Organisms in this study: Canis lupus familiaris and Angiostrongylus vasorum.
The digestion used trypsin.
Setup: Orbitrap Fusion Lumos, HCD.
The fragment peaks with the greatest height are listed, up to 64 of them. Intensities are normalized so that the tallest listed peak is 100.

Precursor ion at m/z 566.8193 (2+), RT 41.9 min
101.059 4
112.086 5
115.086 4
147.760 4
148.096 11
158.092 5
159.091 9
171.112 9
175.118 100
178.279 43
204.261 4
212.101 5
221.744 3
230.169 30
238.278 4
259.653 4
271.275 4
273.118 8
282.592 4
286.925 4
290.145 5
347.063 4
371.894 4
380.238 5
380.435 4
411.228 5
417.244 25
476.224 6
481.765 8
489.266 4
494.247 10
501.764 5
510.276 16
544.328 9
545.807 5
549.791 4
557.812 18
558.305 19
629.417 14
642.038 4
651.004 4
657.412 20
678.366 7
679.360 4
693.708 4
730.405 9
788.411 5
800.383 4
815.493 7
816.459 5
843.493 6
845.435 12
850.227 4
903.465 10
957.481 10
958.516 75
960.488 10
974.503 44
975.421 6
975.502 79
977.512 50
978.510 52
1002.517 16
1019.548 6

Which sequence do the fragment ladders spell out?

From precursor m/z 566.8193 and charge 2+, the neutral mass comes to 1131.624 Da.

y ladder as read from the C-terminus, with water plus a proton (19.018) as the base:
y1 175.118: +156.100 = R
y2 290.145: +115.027 = D
y3 476.224: +186.079 = W
y? 1019.548: +543.324 = maybe K(+229.16) + W; order not shown
Final y -> MH+: 113.08 = L/I

For the b series, read from the N-terminus and start from a proton (1.007):
b2 171.112: +170.105 = maybe A + V, or G + L/I; order not shown
b4 657.412: +486.300 = maybe E + K(+229.16); order not shown
b5 843.493: +186.081 = W
b6 958.516: +115.023 = D
Step from the final b ion to the whole peptide (MH+ - H2O): 156.10 = R

Joining the ladders at b 171.112 and y 1019.548: 57.02 = G

What the steps support is LG(486.300 Da)WDR; they leave the rest open. L stands for leucine or isoleucine, which have the same mass.

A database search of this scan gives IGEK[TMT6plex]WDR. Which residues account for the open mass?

Gap 486.300 -> EK[TMT6plex] (486.300)
Peptide mass: 1131.624 Da (calculated).

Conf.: near certain, 99%
Peaks accounted for: imm. R-NH3 112.086, y1-NH3 158.092, imm. W 159.091, b2 171.112, y1 175.118, tag ion 230.169, y2-NH3 273.118, y2 290.145, y4 2+ 417.244, y3 476.224, y5 2+ 481.765, y6-NH3 2+ 501.764, y6 2+ 510.276, int GEK[TMT6plex] 544.328, prec-H2O 2+ 557.812, prec-NH3 2+ 558.305, a4 629.417, b4 657.412, int GEK[TMT6plex]W 730.405, int EK[TMT6plex]WD 788.411, a5 815.493, y4-NH3 816.459, b5 843.493, b6 958.516, y6-NH3 1002.517, y6 1019.548